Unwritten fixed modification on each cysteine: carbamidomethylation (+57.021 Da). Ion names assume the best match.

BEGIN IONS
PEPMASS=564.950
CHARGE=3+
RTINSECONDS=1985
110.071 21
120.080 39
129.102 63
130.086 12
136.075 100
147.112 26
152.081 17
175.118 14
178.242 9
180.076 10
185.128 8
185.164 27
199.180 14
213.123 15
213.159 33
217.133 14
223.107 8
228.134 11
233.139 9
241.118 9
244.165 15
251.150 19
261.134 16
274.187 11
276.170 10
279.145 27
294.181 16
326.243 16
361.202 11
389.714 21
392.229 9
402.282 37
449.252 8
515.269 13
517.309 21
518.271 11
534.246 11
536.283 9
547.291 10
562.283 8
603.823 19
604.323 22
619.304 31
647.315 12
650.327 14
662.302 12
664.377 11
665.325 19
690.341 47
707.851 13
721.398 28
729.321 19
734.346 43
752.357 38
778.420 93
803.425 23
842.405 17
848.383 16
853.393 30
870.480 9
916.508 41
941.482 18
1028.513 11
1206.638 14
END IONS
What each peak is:
  110.071 Imm-H
  120.080 Imm-F
  129.102 y1-H2O
  130.086 y1-NH3
  136.075 Imm-Y
  147.112 y1
  152.081 a1
  180.076 b1
  185.164 VL-CO internal
  213.159 VL internal
  251.150 a2
  261.134 b2-H2O
  279.145 b2
  361.202 y6^2
  389.714 y7^2
  392.229 b3
  402.282 y3
  449.252 b4
  517.309 y4
  518.271 b5-H2O
  536.283 b5
  647.315 b6-H2O
  664.377 y5
  665.325 b6
  707.851 y13^2
  721.398 y6
  734.346 b7-H2O
  752.357 b7
  778.420 y7
  941.482 y8
  1028.513 y9
Candidates:
  [Acetyl]-HVLGSESYGGFDVRK, 85%
Elemental formula: C75H113N21O24
Intensity explained: 60%
Cleavages seen: 13 of 14
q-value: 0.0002
Observed mass: 1691.828 Da

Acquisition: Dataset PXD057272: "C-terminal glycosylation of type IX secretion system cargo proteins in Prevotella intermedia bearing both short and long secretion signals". Sample species: Prevotella intermedia ATCC 25611 = DSM 20706. Conditions of this sample: strain: ATCC 25611; medium: brain-heart infusion and tryptic soy broth with hemin, vitamin K and cysteine; time: 24 h growth. Proteins were proteolysed with trypsin. The instrument in this experiment was Orbitrap Fusion Lumos.